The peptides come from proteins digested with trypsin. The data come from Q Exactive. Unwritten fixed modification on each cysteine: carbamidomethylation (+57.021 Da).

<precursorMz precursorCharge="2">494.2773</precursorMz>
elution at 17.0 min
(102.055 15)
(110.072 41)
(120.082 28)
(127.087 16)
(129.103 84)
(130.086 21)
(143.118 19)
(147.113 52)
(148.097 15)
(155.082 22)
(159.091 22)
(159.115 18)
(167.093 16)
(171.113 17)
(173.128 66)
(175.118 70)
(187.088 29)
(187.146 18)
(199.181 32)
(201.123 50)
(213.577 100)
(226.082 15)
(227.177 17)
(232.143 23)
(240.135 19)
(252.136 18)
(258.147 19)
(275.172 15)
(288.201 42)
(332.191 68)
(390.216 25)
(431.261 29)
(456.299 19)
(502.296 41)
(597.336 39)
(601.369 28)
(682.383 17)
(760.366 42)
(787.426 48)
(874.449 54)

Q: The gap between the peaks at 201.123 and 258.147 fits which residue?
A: The residue matching the gap of 57.024 is glycine (G), residue mass 57.021.

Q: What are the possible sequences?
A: LSGEVAVGGAK (confidence 99%)

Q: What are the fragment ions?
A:
mz,ion
147.113,y1
275.172,y3
332.191,y4
431.261,y5
502.296,y6
601.369,y7
787.426,y9
874.449,y10
201.123,b2
258.147,b3
129.103,y1-H2O
130.086,y1-NH3
240.135,b3-H2O
173.128,a2
102.055,E immonium